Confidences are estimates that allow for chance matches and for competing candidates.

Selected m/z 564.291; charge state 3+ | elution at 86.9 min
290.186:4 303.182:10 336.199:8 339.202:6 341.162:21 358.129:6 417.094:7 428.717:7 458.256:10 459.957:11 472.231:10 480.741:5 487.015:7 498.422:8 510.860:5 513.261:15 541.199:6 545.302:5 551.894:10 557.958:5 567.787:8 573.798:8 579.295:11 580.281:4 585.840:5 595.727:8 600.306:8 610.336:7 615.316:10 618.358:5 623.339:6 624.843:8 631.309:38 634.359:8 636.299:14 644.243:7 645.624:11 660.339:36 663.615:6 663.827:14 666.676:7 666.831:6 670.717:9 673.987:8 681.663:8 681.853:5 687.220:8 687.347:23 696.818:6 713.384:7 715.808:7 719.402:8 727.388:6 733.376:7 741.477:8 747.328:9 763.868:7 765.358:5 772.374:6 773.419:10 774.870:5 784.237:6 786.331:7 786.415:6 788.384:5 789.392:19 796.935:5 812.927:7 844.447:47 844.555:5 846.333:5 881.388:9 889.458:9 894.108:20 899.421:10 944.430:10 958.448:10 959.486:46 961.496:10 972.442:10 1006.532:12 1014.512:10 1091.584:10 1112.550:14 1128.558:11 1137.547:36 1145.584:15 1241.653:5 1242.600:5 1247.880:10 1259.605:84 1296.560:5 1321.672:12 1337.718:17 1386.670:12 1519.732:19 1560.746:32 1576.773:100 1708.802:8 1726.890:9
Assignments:
ion	m/z
y2	303.18
y5	660.34
y6	773.42
y7	844.45
y8	959.49
y11++	687.35
y13++	789.39
b10	1145.58
y10-H2O	1242.60
y13-NH3	1560.75
b9-NH3	1014.51
b10-NH3	1128.56
a3	290.19
Peptide: LGFIN(+0.98)WDAINKDQR [80%] or LGFINWDAINKDQR with an M+1 precursor [5%] or something unlisted [15%]
Either deamidation, or the instrument picked a heavier isotope.
Observed mass: 1689.851 Da

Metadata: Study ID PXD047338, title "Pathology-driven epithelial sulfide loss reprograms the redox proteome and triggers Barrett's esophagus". The specimen is from Homo sapiens. Conditions of this sample: material: esophageal biopsy. Peptides were generated by digestion with trypsin. The instrument used was timsTOF Pro 2.